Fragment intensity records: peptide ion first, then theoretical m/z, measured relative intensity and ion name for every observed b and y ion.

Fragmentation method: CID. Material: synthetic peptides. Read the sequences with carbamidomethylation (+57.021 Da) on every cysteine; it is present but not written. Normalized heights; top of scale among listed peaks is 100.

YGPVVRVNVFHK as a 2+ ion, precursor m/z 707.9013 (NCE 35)
284.1717 9 y2
318.1448 2 b3
372.2136 2 y6^2
386.2292 2 b7^2
417.2133 2 b4
431.2401 13 y3
443.2507 2 b8^2
492.7849 5 b9^2
516.2817 8 b5
530.3085 7 y4
549.3326 5 y9^2
566.3191 6 b10^2
597.8589 21 y10^2
626.3697 22 y11^2
634.8486 100 b11^2
644.3515 35 y5
672.3828 15 b6
743.4199 6 y6
771.4512 9 b7
885.4941 9 b8
899.5210 4 y7
984.5625 27 b9
998.5894 7 y8
1097.6578 2 y9
1131.6310 91 b10
1194.7106 1 y10
1251.7321 1 y11
1268.6898 20 b11

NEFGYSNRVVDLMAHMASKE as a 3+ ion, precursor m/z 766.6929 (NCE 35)
244.0928 4 b2
276.1554 2 y2
283.1361 1 y5^2
351.6656 2 y6^2
363.1874 3 y3
387.1842 2 y7^2
391.1612 8 b3
434.2245 3 y4
448.1827 2 b4
452.7044 2 y8^2
484.7147 2 b8^2
509.2464 16 y9^2
534.2489 4 b9^2
565.2650 8 y5
611.2460 4 b5
616.2941 7 y11^2
641.2966 6 b11^2
665.8283 1 y12^2
697.8386 9 b12^2
698.2780 9 b6
702.3239 16 y6
773.3610 8 y7
798.8774 2 b14^2
800.9003 6 y14^2
812.3210 5 b7
844.4164 16 y15^2
867.4069 13 b15^2
904.4016 10 y8
925.9480 10 y16^2
932.9271 16 b16^2
954.4587 79 y17^2
968.4221 25 b8
968.4456 25 b17^2
1011.9617 13 b18^2
1017.4856 12 y9
1027.9929 100 y18^2
1067.4905 7 b9
1076.0092 27 b19^2
1092.5143 4 y19^2
1132.5126 8 y10
1166.5588 2 b10
1231.5809 2 y11
1281.5858 9 b11
1330.6494 1 y12
1394.6699 1 b12
1525.7104 1 b13
1596.7476 2 b14
1600.7935 1 y14
1733.8064 1 b15

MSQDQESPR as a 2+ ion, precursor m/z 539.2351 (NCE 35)
175.1190 21 y1
219.0798 19 b2
272.1717 67 y2
308.6561 8 y5^2
347.1384 23 b3
359.2037 96 y3
366.1696 6 y6^2
430.1989 96 y7^2
462.1653 70 b4
473.7149 100 y8^2
488.2463 69 y4
590.2239 30 b5
616.3049 64 y5
719.2665 27 b6
731.3318 79 y6
806.2985 15 b7
859.3904 53 y7
903.3513 23 b8
946.4225 30 y8

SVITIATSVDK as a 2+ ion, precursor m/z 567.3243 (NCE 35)
187.1077 17 b2
262.1397 6 y2
275.1476 1 y5^2
300.1918 14 b3
361.2082 7 y3
367.2082 1 y7^2
401.2395 14 b4
417.7320 1 y8^2
448.2402 28 y4
474.2740 32 y9^2
514.3235 22 b5
523.8082 2 y10^2
549.2878 55 y5
585.3607 11 b6
620.3250 100 y6
686.4083 13 b7
733.4091 32 y7
773.4404 2 b8
834.4567 65 y8
872.5088 2 b9
947.5408 81 y9
987.5357 6 b10
1046.6093 1 y10

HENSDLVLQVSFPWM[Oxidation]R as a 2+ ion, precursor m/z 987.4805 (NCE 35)
322.1544 1 y2
381.1517 3 b3
454.7273 1 b8^2
468.1837 2 b4
508.2337 2 y3
518.7565 1 b9^2
568.2908 1 b10^2
583.2107 32 b5
590.3026 1 y9^2
605.2864 98 y4
685.3409 1 b12^2
696.2947 27 b6
696.3788 27 y11^2
733.8674 1 b13^2
752.3549 47 y5
795.3632 75 b7
797.4083 1 y13^2
839.3868 100 y6
854.4298 1 y14^2
900.4247 1 b15^2
908.4472 59 b8
918.9511 1 y15^2
938.4553 67 y7
1036.5059 57 b9
1066.5139 64 y8
1135.5742 93 b10
1179.5979 94 y9
1222.6062 37 b11
1278.6664 34 y10
1369.6747 75 b12
1391.7504 36 y11
1466.7274 2 b13
1506.7773 7 y12
1593.8093 10 y13
1652.8068 4 b14
1707.8523 32 y14
1799.8422 4 b15
1836.8949 4 y15

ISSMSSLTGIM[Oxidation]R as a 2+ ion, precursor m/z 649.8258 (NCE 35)
201.1234 3 b2
288.1554 4 b3
322.1544 13 y2
397.2155 1 y7^2
419.1959 4 b4
435.2384 8 y3
440.7315 2 y8^2
492.2599 75 y4
506.2279 8 b5
506.2517 8 y9^2
549.7678 28 y10^2
593.2599 100 b6
593.2838 100 y11^2
593.3076 100 y5
706.3440 38 b7
706.3916 38 y6
793.4236 42 y7
807.3917 9 b8
864.4131 4 b9
880.4557 58 y8
977.4972 6 b10
1011.4962 12 y9
1098.5282 19 y10
1124.5326 5 b11
1185.5602 5 y11

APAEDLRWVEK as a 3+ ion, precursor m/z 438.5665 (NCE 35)
147.1128 1 y1
169.0972 4 b2
188.1155 1 y3^2
240.1343 1 b3
276.1554 1 y2
281.1552 1 y4^2
359.2057 1 y5^2
369.1768 1 b4
375.2238 1 y3
377.1981 1 b7^2
415.7478 100 y6^2
470.2378 1 b8^2
473.2613 1 y7^2
484.2038 33 b5
537.7825 4 y8^2
561.3031 1 y4
573.3011 44 y9^2
584.2933 2 b10^2
597.2878 1 b6
621.8275 17 y10^2
717.4042 1 y5
830.4883 1 y6
939.4683 1 b8
1038.5367 1 b9

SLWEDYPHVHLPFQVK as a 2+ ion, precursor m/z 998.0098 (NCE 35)
374.2398 6 y3
387.2027 3 b3
484.2898 2 y8^2
516.2453 4 b4
521.3082 3 y4
552.8193 7 y9^2
564.2615 1 b9^2
601.3456 8 y10^2
618.3610 82 y5
631.2722 12 b5
682.8773 26 y11^2
689.3329 1 b11^2
731.4450 27 y6
740.3908 11 y12^2
794.3356 17 b6
804.9121 5 y13^2
811.3936 4 b13^2
868.5040 61 y7
875.4229 33 b14^2
891.3883 7 b7
897.9517 26 y14^2
924.9570 45 b15^2
954.4938 18 y15^2
967.5724 22 y8
1028.4473 10 b8
1104.6312 11 y9
1127.5156 37 b9
1201.6841 100 y10
1264.5746 36 b10
1364.7473 34 y11
1377.6586 79 b11
1474.7114 2 b12
1479.7743 8 y12
1608.8169 5 y13
1621.7798 6 b13
1749.8384 4 b14
1794.8962 1 y14
1848.9067 1 b15

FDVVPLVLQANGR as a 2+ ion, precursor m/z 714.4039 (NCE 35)
232.1404 1 y2
263.1026 5 b2
346.1833 2 y3
362.1711 26 b3
417.2205 5 y4
461.2395 24 b4
484.2878 15 y9^2
533.8220 4 y10^2
545.2791 9 y5
558.2922 1 b5
583.3562 2 y11^2
640.8697 1 y12^2
658.3631 12 y6
671.3763 4 b6
757.4315 5 y7
770.4447 9 b7
870.5156 1 y8
883.5287 6 b8
967.5684 100 y9
1011.5873 4 b9
1066.6367 4 y10
1082.6245 3 b10
1165.7052 1 y11
1196.6674 2 b11
1253.6888 1 b12
1280.7321 1 y12

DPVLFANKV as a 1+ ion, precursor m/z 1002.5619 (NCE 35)
312.1554 2 b3
360.2242 2 y3
425.2395 6 b4
431.2613 4 y4
572.3079 16 b5
578.3297 10 y5
643.3450 25 b6
691.4138 12 y6
757.3879 17 b7
790.4822 3 y7
885.4828 14 b8
887.5349 100 y8

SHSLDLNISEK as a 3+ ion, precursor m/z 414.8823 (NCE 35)
147.1128 5 y1
213.1108 1 b4^2
225.0982 2 b2
238.6394 14 y4^2
270.6243 17 b5^2
276.1554 10 y2
295.6609 19 y5^2
312.1302 2 b3
327.1663 47 b6^2
352.2029 11 y6^2
363.1874 100 y3
384.1878 49 b7^2
409.7163 1 y7^2
425.2143 4 b4
440.7298 51 b8^2
476.2715 61 y4
484.2458 5 b9^2
540.2413 38 b5
548.7671 5 b10^2
578.3038 1 y10^2
590.3144 29 y5
653.3253 16 b6
703.3985 2 y6
767.3682 26 b7
818.4254 1 y7